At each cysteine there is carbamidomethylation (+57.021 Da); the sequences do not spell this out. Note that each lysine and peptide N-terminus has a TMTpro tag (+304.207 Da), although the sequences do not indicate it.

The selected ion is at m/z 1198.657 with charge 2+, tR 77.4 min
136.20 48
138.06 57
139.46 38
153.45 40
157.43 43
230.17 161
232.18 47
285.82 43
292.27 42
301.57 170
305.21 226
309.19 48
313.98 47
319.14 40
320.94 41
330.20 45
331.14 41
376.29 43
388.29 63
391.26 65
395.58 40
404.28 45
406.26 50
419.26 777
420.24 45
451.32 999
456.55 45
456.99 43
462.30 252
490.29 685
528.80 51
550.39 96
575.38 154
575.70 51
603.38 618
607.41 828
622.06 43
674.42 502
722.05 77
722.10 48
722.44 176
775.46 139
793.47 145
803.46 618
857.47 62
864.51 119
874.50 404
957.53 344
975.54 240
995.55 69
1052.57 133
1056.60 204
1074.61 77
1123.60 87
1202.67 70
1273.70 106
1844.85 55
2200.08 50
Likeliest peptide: NALAEATVQAAGMAADGVK - 99%
Calculated mass: 2395.3026 Da
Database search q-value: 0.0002
Order taken from the database: none
Peak labels:
305.21  cleaved tag
331.14  internal AAGM
391.26  a1
419.26  b1
451.32  y1
462.30  a2
490.29  b2
550.39  y2
575.38  a3
603.38  b3
607.41  y3
674.42  b4
722.44  y4
775.46  y5-18
793.47  y5
803.46  b5
857.47  b6-17
864.51  y6
874.50  b6
957.53  b7-18
975.54  b7
995.55  y7
1052.57  y8
1056.60  b8-18
1074.61  b8
1123.60  y9
1202.67  b9
1273.70  b10

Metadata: Species sampled: Rattus norvegicus. Conditions of this sample: material: whole brain. The sample was digested using trypsin. How were the spectra acquired? On Orbitrap Fusion, using HCD.